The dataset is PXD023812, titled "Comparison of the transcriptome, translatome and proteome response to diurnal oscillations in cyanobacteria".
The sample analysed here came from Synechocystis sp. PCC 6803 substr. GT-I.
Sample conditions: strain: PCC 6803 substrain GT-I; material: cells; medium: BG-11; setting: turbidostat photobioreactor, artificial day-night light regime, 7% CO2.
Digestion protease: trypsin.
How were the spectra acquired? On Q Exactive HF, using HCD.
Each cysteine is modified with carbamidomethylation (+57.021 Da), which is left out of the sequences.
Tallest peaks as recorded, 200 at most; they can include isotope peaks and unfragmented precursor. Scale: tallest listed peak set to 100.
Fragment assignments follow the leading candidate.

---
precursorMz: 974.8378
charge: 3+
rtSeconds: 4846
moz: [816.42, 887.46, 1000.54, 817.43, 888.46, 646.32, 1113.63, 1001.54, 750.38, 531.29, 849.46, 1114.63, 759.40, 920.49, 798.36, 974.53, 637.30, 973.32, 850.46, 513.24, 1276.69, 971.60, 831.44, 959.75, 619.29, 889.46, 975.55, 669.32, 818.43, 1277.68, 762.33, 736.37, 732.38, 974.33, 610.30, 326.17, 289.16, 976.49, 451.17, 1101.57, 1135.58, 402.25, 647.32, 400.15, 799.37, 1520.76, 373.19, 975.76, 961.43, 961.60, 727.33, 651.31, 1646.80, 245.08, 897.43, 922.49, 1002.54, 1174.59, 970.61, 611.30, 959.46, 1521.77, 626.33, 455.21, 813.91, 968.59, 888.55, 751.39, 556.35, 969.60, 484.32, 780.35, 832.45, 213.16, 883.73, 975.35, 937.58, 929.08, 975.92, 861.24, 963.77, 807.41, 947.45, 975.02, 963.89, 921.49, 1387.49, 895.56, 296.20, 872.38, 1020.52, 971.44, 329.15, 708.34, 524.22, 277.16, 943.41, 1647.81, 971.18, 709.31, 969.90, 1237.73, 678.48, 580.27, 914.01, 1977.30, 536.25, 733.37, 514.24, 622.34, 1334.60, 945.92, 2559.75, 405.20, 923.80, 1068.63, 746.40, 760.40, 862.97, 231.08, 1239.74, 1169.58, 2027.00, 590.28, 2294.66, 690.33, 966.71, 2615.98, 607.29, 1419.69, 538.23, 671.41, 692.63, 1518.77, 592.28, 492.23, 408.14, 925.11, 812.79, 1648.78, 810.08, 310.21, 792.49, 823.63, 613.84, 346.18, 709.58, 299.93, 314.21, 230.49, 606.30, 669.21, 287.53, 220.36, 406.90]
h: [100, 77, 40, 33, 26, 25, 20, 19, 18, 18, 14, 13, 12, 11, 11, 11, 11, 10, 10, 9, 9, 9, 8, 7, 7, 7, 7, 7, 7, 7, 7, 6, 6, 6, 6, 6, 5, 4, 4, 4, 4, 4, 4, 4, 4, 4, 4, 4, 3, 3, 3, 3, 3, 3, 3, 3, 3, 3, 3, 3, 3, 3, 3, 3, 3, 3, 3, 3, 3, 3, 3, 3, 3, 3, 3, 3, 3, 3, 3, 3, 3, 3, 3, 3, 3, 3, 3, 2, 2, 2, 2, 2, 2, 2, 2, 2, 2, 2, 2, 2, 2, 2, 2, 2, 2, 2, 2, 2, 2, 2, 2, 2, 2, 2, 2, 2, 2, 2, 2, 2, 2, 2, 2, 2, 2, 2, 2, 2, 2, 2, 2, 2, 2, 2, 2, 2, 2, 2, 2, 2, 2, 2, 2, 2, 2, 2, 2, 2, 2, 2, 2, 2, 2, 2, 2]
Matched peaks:
| m/z | ion |
|---|---|
| 289.16 | y2 +NR |
| 402.25 | y3 +I |
| 531.29 | y4 +E |
| 646.32 | y5 +D |
| 759.40 | y6 +I |
| 816.42 | y7 +G |
| 887.46 | y8 +A |
| 1000.54 | y9 +I |
| 1113.63 | y10 +L |
| 1276.69 | y11 +Y |
| 1520.76 | y13 +DE |
| 213.16 | b2 +IV |
| 314.21 | b3 +T |
| 637.30 | b5 +YC |
| 750.38 | b6 +L |
| 849.46 | b7 +V |
| 920.49 | b8 +A |
| 1135.58 | b11 +GGT |
| 1646.80 | b16 |
| 296.20 | b3-H2O |
| 619.29 | b5-H2O |
| 732.38 | b6-H2O |
| 831.44 | b7-H2O |
| 1174.59 | b12-H2O |
| 245.08 | int(DE) |
| 277.16 | int(YL) |
| 326.17 | int(PLD) |
| 373.19 | int(CLV) |
| 408.14 | int(DEY) |
| 455.21 | int(PLDE) |
| 524.22 | int(VTYC) |
| 536.25 | int(YCLV) |
| 538.23 | int(TYCL) |
| 647.32 | y5 iso1 |
| 751.39 | b6 iso1 |
| 760.40 | y6 iso1 |
| 817.43 | y7 iso1 |
| 818.43 | y7 iso2 |
| 832.45 | b7-H2O iso1 |
| 888.46 | y8 iso1 |
| 889.46 | y8 iso2 |
| 921.49 | b8 iso1 |
| 1001.54 | y9 iso1 |
| 1002.54 | y9 iso2 |
| 1114.63 | y10 iso1 |
| 1277.68 | y11 iso1 |
| 1521.77 | y13 iso1 |
| 1647.81 | b16 iso1 |
Best candidate: IVTYCLVAGGTGPLDEYLIAGIDEINR (99%)
PTMs: only the fixed ones
Chemical formula: C130H208N32O42S
Precursor mass error: +2.4 ppm
Intensity explained: 63%
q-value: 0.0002
Source protein: C-phycocyanin alpha subunit (cpcA, Q54715)
Protein's organism: Synechocystis sp.
Measured neutral mass: 2921.492 Da
Residues the ladder does not order: I1-V2, Y4-C5, G9-T11, G12-L14, D15-E16, N26-R27